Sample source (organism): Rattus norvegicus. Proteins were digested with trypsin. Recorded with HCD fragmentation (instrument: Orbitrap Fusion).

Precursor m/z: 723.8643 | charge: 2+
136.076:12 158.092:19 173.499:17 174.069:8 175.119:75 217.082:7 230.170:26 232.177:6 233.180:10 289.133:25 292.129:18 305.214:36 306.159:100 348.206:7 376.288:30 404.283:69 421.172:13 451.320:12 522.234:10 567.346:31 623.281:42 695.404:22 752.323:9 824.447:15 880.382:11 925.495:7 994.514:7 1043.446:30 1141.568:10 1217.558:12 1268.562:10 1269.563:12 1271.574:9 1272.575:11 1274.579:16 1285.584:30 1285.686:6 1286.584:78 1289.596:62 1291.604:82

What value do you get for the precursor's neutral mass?
The m/z less the proton mass (1.00728), all multiplied by 2, is 1445.714 Da.

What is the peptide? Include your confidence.
(tmtpro)-VYQETSEMR
Conf.: high, 99%

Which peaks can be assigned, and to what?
[(136.076, "imm Y"), (158.092, "y1-NH3"), (175.119, "y1"), (217.082, "int SE"), (289.133, "y2-NH3"), (292.129, "int YQ"), (305.214, "whole tag"), (306.159, "y2"), (376.288, "a1"), (404.283, "b1"), (421.172, "int YQE"), (522.234, "y4"), (567.346, "b2"), (623.281, "y5"), (695.404, "b3"), (752.323, "y6"), (824.447, "b4"), (880.382, "y7"), (925.495, "b5"), (994.514, "b6-H2O"), (1043.446, "y8"), (1141.568, "b7")]

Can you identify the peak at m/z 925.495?
Ion b5 is the peak at m/z 925.495: the first 5 residues (VYQET), charge 1+.

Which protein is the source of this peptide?
Myeloid leukemia factor 2 (Mlf2, A0ABK0LWT5), residues 184 to 192.